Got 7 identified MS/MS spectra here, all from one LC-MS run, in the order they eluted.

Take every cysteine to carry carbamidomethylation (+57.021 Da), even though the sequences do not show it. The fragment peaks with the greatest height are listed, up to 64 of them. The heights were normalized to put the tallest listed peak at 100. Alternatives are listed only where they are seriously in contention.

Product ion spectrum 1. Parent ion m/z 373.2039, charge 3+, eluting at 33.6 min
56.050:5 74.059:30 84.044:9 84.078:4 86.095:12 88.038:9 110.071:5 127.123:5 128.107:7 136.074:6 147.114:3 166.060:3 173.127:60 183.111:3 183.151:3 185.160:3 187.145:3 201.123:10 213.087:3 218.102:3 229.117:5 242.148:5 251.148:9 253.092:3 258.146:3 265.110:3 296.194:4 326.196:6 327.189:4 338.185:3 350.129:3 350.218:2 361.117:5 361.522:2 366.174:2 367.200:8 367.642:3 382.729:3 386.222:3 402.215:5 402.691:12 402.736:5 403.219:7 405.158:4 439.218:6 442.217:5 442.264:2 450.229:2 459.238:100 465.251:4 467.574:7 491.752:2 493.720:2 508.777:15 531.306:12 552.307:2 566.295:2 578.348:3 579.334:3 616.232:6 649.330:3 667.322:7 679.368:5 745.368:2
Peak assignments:
- 147.114: y1 +K
- 74.059: y1^2
- 439.218: y3 +YE
- 552.307: y4 +L
- 667.322: y5 +D
- 402.691: y6^2 +H
- 459.238: y7^2 +L
- 508.777: y8^2 +V
- 201.123: b2 +TV
- 566.295: b5 +LHD
- 679.368: b6 +L
- 258.146: y2-H2O
- 649.330: y5-H2O
- 450.229: y7-H2O^2
- 183.111: b2-H2O
- 296.194: b3-H2O
- 173.127: a2
- 367.200: prec-H2O^3
- 229.117: int(DL)
- 251.148: int(LH)
- 253.092: int(HD)
- 350.218: int(VLH)
- 366.174: int(LHD)
- 84.044: E-H2O immonium
- 86.095: L/I immonium
- 88.038: D immonium
- 110.071: H immonium
- 136.074: Y immonium
Candidate sequences:
1. TVLHDLYEK (99%)
Matched intensity: 70%
Bond coverage: 7 of 8

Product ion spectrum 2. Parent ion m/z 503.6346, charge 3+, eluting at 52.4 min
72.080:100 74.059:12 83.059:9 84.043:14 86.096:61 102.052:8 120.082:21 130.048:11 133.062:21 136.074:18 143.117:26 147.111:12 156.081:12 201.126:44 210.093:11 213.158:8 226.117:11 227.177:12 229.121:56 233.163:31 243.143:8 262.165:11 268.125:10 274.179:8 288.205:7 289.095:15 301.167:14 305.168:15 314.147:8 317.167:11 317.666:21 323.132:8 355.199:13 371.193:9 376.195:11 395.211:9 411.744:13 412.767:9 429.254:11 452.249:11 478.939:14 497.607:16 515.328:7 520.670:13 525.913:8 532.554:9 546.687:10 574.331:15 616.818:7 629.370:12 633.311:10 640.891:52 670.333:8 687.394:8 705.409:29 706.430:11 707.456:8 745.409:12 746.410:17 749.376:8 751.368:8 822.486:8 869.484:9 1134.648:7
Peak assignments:
- 147.111: y1 +K
- 74.059: y1^2
- 574.331: y5
- 687.394: y6 +I
- 640.891: y11^2
- 705.409: y12^2 +E
- 229.121: b2 +VE
- 355.199: b6^2
- 822.486: b7 +L
- 411.744: b7^2
- 201.126: a2
- 226.117: int(PQ)
- 227.177: int(LI)
- 72.080: V immonium
- 86.096: L/I immonium
Candidate sequences:
1. VEVRPQLILNAEK (85%)
Matched intensity: 43%
Bond coverage: 6 of 12

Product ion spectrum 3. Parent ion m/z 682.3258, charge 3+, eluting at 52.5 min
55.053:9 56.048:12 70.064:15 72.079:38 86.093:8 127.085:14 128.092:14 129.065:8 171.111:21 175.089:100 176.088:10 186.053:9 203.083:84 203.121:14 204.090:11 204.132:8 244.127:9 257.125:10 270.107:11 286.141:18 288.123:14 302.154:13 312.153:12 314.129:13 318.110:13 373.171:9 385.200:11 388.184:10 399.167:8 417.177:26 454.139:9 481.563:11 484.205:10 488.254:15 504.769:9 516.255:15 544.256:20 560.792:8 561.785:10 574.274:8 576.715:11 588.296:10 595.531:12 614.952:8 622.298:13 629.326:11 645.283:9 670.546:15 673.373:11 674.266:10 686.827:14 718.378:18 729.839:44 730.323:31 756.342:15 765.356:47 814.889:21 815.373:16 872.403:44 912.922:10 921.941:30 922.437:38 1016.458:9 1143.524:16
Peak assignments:
- 204.132: y2 +GK
- 730.323: y7
- 1143.524: y12
- 729.839: y15^2 +SEV
- 765.356: y16^2 +A
- 814.889: y17^2 +V
- 872.403: y18^2 +D
- 921.941: y19^2 +V
- 203.083: b2 +AM
- 302.154: b3 +V
- 417.177: b4 +D
- 516.255: b5 +V
- 756.342: y16-H2O^2
- 912.922: y19-H2O^2
- 399.167: b4-H2O
- 175.089: a2
- 488.254: a5
- 129.065: int(GA)
- 171.111: int(VA)
- 286.141: int(DVA)
- 373.171: int(DVAS)
- 72.079: V immonium
- 922.437: y19^2 isotope
Candidate sequences:
1. AMVDVASEVGADAVAHGCTGK (90%)
Matched intensity: 58%
Bond coverage: 8 of 20

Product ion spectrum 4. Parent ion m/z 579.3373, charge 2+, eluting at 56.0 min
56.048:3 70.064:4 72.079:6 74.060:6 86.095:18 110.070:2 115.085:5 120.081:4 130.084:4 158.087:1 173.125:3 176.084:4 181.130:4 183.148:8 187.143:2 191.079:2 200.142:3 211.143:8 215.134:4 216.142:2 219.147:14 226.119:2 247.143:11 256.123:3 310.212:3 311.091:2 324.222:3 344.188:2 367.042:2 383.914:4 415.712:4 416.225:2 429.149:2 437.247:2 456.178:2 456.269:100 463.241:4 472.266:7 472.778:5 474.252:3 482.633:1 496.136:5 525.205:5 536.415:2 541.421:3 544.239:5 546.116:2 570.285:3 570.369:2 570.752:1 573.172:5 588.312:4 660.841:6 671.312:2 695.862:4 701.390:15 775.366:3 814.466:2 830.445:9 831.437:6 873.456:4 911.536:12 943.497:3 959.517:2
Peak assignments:
- 588.312: y5
- 701.390: y6 +I
- 814.466: y7 +I
- 911.536: y8 +P
- 456.269: y8^2
- 247.143: b2 +FV
- 570.369: b5 +PII
- 219.147: a2
- 183.148: int(PI-CO)
- 211.143: int(PI)
- 310.212: int(VPI)
- 70.064: P immonium
- 72.079: V immonium
- 74.060: T immonium
- 86.095: L/I immonium
- 120.081: F immonium
Candidate sequences:
1. FVPIINPTTR (90%)
Matched intensity: 58%
Bond coverage: 4 of 9

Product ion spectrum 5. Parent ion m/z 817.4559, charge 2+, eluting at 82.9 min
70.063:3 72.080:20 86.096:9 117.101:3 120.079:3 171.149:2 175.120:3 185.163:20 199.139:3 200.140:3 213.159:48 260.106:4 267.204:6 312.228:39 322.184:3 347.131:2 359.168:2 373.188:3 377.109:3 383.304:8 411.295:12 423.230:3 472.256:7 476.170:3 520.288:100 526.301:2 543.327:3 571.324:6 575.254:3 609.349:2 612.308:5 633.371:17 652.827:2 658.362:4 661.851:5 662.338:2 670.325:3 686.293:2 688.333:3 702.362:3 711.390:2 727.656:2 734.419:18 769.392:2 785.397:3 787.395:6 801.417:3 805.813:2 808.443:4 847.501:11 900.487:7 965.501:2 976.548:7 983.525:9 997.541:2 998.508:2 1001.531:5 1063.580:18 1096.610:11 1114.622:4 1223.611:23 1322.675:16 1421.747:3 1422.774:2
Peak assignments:
- 175.120: y1 +R
- 322.184: y2 +F
- 423.230: y3 +T
- 520.288: y4 +P
- 633.371: y5 +I
- 734.419: y6 +T
- 847.501: y7 +L
- 976.548: y8 +E
- 1063.580: y9 +S
- 1223.611: y10 +C
- 612.308: y10^2
- 1322.675: y11 +V
- 661.851: y11^2
- 1421.747: y12 +V
- 213.159: b2 +VL
- 312.228: b3 +V
- 411.295: b4 +V
- 571.324: b5 +C
- 658.362: b6 +S
- 787.395: b7 +E
- 900.487: b8 +L
- 1001.531: b9 +T
- 1114.622: b10 +I
- 652.827: y11-H2O^2
- 702.362: y12-H2O^2
- 769.392: b7-H2O
- 983.525: b9-H2O
- 1096.610: b10-H2O
- 185.163: a2
- 383.304: a4
- 808.443: prec-H2O^2
- 260.106: int(VC)
- 377.109: int(CSE)
- 472.256: int(LVVC)
- 70.063: P immonium
- 72.080: V immonium
- 86.096: L/I immonium
- 120.079: F immonium
Candidate sequences:
1. VLVVCSELTIPTFR (99%)
Matched intensity: 88%
Bond coverage: 12 of 13

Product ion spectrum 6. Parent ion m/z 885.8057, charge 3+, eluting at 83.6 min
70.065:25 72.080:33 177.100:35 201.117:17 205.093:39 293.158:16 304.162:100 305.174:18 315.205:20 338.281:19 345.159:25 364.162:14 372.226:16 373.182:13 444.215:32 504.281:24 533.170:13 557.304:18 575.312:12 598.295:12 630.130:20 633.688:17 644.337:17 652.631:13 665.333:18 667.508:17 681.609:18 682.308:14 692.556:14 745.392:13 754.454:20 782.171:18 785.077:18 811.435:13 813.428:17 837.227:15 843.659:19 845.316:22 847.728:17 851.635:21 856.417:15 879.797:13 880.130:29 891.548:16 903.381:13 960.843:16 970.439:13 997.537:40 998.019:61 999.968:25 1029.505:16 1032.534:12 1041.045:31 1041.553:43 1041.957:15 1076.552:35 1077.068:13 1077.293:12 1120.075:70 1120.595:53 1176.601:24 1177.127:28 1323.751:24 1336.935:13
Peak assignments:
- 811.435: y8
- 997.537: y19^2
- 1041.045: y20^2 +S
- 1076.552: y21^2 +A
- 1120.075: y22^2 +S
- 1176.601: y23^2 +I
- 205.093: b2 +GF
- 304.162: b3 +V
- 504.281: b5 +IS
- 575.312: b6 +A
- 1032.534: y10-NH3
- 557.304: b6-H2O
- 644.337: b7-H2O
- 856.417: b9-NH3
- 177.100: a2
- 879.797: prec-H2O^3
- 880.130: prec-NH3^3
- 70.065: P immonium
- 72.080: V immonium
- 1041.553: y20^2 isotope
Candidate sequences:
1. GFVISASPNGVLSTYLHTSPQPGLGR (90%)
Matched intensity: 43%
Bond coverage: 7 of 25

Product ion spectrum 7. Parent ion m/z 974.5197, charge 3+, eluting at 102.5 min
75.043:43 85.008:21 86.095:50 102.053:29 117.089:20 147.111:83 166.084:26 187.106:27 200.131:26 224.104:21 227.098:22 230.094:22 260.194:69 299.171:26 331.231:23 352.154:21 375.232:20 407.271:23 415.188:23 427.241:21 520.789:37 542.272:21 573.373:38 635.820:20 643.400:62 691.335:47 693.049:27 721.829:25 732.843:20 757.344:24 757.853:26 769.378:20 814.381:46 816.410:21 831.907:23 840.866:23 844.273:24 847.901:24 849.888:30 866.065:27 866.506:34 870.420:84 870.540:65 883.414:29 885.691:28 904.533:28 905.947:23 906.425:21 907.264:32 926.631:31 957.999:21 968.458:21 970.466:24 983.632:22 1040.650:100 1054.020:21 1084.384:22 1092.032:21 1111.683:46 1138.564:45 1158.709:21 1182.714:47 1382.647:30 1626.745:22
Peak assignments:
- 147.111: y1 +K
- 260.194: y2 +L
- 331.231: y3 +A
- 870.540: y8
- 983.632: y9 +I
- 1040.650: y10 +G
- 1111.683: y11 +A
- 1182.714: y12 +A
- 1138.564: b10
- 691.335: b13^2 +GGE
- 1626.745: b15 +MN
- 870.420: b16^2 +L
- 905.947: b17^2 +A
- 299.171: int(NLA)
- 86.095: L/I immonium
Candidate sequences:
1. ILACMHGLEIGGEMNLAAGIQVAQLALK (90%)
Matched intensity: 37%
Bond coverage: 11 of 27

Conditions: Derived from Morus alba. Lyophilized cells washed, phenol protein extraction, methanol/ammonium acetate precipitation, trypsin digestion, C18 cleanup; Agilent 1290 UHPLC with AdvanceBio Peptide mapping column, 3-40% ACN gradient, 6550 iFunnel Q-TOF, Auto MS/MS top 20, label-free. Recorded for this sample: material: suspension culture cells; extract: total protein, phenol extraction, tryptic digest; time: 24 h. The digesting enzyme was trypsin. Peptides were fragmented with CID and the spectra were recorded on 6550 iFunnel Q-TOF LC/MS.